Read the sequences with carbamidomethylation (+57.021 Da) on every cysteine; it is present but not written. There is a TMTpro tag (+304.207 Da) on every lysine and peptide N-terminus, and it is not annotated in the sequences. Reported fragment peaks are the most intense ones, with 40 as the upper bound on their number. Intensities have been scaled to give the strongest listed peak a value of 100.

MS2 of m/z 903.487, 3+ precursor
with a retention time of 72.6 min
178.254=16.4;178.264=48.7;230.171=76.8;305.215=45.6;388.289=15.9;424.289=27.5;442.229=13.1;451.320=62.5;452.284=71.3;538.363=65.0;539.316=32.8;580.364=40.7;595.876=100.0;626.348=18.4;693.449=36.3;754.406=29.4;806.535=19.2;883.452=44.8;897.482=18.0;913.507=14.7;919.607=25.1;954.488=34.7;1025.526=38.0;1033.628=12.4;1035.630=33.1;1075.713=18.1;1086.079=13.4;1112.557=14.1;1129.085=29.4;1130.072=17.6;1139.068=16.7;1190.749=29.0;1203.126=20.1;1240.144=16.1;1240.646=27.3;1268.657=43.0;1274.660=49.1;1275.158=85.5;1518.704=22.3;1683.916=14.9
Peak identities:
y1	451.32
y2	580.36
y3	693.45
y4	806.54
y5	919.61
y6	1075.71
y6^2	538.36
y7	1190.75
y7^2	595.88
y12	1683.92
y14^2	913.51
y18^2	1129.09
b1	452.28
b2	539.32
b3	626.35
b4	754.41
b5	883.45
b6	954.49
b7	1025.53
b8	1112.56
b12	1518.70
a1	424.29
precursor-H2O^3	897.48
whole tag	305.22
Ranked matches:
1. FSSQEAASSFGDDRLLIEK, 99%
Formula: C107[13C]14H192N26[15N]4O39
Monoisotopic mass: 2707.4314 Da
Share of listed intensity explained: 63%
Bonds covered: 15 of 18
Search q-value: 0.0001
Protein: Propionyl-CoA carboxylase alpha chain, mitochondrial (Pcca, Q91ZA3)
Location: 240-258
Taxon: Mus musculus
Order not shown by the fragments: S9-D12

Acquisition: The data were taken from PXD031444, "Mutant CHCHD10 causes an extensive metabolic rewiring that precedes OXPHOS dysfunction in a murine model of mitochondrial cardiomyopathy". Sample from Mus musculus. Sample conditions: material: heart. Proteolysis: trypsin. Instrument: Orbitrap Fusion Lumos (fragmentation by HCD).